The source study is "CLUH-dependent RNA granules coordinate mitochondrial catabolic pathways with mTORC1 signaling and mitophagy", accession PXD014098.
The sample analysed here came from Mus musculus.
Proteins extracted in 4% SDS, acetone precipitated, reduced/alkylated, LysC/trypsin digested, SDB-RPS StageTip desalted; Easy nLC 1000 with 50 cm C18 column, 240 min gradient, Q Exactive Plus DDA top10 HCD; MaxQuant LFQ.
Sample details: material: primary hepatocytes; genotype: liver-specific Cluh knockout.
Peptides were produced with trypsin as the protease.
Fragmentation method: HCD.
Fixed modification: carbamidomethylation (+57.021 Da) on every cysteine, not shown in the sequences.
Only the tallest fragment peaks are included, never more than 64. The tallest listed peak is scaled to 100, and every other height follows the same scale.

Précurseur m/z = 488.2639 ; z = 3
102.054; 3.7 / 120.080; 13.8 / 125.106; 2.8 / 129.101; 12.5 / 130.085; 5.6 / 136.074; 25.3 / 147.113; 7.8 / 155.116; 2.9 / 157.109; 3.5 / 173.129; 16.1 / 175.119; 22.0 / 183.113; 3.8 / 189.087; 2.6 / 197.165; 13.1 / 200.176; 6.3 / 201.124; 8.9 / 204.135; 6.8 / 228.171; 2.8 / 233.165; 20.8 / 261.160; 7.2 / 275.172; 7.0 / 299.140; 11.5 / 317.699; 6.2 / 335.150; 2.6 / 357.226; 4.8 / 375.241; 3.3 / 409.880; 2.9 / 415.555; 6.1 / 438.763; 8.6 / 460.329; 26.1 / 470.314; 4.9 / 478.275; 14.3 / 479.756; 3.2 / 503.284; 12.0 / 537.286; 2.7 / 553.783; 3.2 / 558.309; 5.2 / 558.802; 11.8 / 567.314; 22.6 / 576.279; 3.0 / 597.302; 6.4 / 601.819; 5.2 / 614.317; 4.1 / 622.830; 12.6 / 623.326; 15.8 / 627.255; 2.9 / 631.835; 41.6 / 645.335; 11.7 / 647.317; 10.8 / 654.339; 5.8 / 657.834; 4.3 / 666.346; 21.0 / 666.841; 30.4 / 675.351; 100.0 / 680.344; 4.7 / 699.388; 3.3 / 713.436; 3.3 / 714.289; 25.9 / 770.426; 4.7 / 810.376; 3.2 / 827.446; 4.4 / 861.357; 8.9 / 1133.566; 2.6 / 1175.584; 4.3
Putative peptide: LSEQELEFRRR
Confidence: 0.99
Competing matches: none close
Mods: none
Chemical formula: C62H103N21O20
Error: +0.7 ppm
Protein match: MICOS complex subunit Mic60 (Immt, Q8CAQ8)
Ions assigned:
175.119 y1+
317.699 y4++
438.763 y6++
503.284 y7++
567.314 y8++
631.835 y9++
675.351 y10++
201.124 b2+
157.109 y1-H2O+
558.309 y8-H2O++
558.802 y8-NH3++
622.830 y9-H2O++
623.326 y9-NH3++
666.346 y10-H2O++
666.841 y10-NH3++
183.113 b2-H2O+
173.129 a2+
102.054 imm E
120.080 imm F